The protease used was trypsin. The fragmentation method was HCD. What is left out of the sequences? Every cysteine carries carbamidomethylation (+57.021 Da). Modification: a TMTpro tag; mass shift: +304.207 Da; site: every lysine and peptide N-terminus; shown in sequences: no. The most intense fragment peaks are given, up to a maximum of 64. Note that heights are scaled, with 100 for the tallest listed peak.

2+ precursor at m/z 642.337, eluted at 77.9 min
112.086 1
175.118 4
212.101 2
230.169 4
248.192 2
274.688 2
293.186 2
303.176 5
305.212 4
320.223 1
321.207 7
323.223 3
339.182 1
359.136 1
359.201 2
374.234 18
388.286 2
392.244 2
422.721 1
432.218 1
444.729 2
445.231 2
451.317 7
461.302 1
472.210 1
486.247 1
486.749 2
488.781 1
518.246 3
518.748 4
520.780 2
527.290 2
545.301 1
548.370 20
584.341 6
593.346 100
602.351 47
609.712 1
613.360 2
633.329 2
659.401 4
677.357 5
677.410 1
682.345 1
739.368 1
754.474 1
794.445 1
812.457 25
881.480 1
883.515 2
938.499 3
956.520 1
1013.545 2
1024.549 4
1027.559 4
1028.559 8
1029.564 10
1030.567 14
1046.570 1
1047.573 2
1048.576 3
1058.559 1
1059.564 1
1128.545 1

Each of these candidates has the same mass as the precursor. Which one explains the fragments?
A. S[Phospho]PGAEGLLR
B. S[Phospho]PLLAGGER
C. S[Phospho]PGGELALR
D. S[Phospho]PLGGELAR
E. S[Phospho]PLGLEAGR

E: S[Phospho]PLGLEAGR. Looking at matched b and y ions, we get 3 for A, 4 for B, 3 for C, 6 for D and 8 for E.

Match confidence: 99%
Assigned peaks:
mz,ion
175.118,y1
303.176,y3
432.218,y4
545.301,y5
812.457,y8
472.210,b1
682.345,b3
739.368,b4
527.290,y5-H2O
794.445,y8-H2O
754.474,b5-H3PO4
883.515,b6-H3PO4
593.346,precursor-H3PO4^2
633.329,precursor-H2O^2
112.086,imm R-NH3
305.212,cleaved tag